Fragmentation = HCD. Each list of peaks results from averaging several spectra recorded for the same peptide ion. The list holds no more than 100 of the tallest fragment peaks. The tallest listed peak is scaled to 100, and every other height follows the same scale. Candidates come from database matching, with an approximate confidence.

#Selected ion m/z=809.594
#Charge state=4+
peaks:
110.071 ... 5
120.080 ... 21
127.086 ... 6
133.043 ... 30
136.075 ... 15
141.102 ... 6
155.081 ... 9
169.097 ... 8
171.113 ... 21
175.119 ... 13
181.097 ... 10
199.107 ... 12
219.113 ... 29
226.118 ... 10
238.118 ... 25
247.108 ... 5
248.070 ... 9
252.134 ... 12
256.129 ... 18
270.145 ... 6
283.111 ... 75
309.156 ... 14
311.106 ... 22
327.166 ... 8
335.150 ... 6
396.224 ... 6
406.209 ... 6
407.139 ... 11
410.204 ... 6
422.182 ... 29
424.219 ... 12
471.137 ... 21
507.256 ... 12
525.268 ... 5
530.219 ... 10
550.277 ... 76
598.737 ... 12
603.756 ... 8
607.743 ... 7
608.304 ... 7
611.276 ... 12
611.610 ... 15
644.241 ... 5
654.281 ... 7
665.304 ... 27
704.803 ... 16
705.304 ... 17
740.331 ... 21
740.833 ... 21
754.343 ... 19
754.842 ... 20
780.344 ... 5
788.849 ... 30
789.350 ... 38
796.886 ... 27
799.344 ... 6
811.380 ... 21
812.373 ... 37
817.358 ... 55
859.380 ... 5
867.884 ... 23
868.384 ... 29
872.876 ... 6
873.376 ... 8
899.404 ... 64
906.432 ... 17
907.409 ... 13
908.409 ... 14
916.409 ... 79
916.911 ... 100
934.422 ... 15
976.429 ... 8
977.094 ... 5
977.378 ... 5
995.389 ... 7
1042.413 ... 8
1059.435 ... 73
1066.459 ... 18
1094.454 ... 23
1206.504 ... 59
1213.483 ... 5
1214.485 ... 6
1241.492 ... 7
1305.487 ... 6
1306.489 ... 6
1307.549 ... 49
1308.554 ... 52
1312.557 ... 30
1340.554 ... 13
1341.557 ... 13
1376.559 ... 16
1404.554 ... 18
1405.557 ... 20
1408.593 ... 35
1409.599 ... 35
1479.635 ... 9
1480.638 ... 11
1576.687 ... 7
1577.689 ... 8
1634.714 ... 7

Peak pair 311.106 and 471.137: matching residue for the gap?
The spacing of 160.031 matches cysteine (C) with carbamidomethylation, whose residue mass is 160.031.

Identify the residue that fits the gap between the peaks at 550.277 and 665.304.
A residue mass of 115.027, that of aspartate (D), matches the observed gap of 115.027.

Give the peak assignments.
- y1, 175.119
- y2, 335.150
- y3, 422.182
- y4, 550.277
- y5, 665.304
- y6, 812.373
- y7, 899.404
- y8, 1059.435
- y8²⁺, 530.219
- y9, 1206.504
- y9²⁺, 603.756
- y10, 1307.549
- y10²⁺, 654.281
- y11, 1408.593
- y11²⁺, 704.803
- y12, 1479.635
- y13, 1576.687
- y13²⁺, 788.849
- y14²⁺, 817.358
- y15²⁺, 867.884
- y16²⁺, 916.409
- y16³⁺, 611.276
- b2, 311.106
- b3, 471.137
- b10, 1305.487
- b11, 1404.554
- y8-NH3, 1042.413
- y16-H2O²⁺, 907.409
- b2-CH4SO, 247.108
- b3-CH4SO, 407.139
- b10-CH4SO, 1241.492
- b10-H2O²⁺, 644.241
- b11-CH4SO, 1340.554
- a2, 283.111
- a11, 1376.559
- int. GP-CO, 127.086
- int. PA-CO, 141.102
- int. GP, 155.081
- int. PA, 169.097
- int. PT-CO, 171.113
- int. PT-H2O, 181.097
- int. PT, 199.107
- int. GPA, 226.118
- int. PTG-H2O, 238.118
- int. SC(cam), 248.070
- int. PAT-H2O, 252.134
- int. PTG, 256.129
- int. PAT, 270.145
- int. TGPA, 327.166
- int. PTGPA, 424.219
- int. PTGPAT, 525.268
- immonium F, 120.080
- immonium C(cam), 133.043
- immonium Y, 136.075
- y16³⁺+i, 611.610
- y11²⁺+i, 705.304
- y13²⁺+i, 789.350
- y15²⁺+i, 868.384
- y16²⁺+i, 916.911
- b10+i, 1306.489
- y10+i, 1308.554
- b11-CH4SO+i, 1341.557
- b11+i, 1405.557
- y11+i, 1409.599
- y12+i, 1480.638
- y13+i, 1577.689

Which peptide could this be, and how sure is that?
#1 M(ox)YC(cam)C(cam)ALRSC(cam)SVPTGPATTFC(cam)SFDKSC(cam)R: high

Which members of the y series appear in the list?
y1, y2, y3, y4, y5, y6, y7, y8, y9, y10, y11, y12, y13, y14, y15 and y16.

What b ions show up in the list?
b2, b3, b10 and b11.

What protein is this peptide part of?
Keratin-associated protein 3-1 (KRTAP3-1, Q9BYR8), residues 1 to 27.

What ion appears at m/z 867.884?
The ion observed at m/z 867.884 is y15²⁺. It represents the last 15 residues (TGPATTFCSFDKSCR), charge 2+.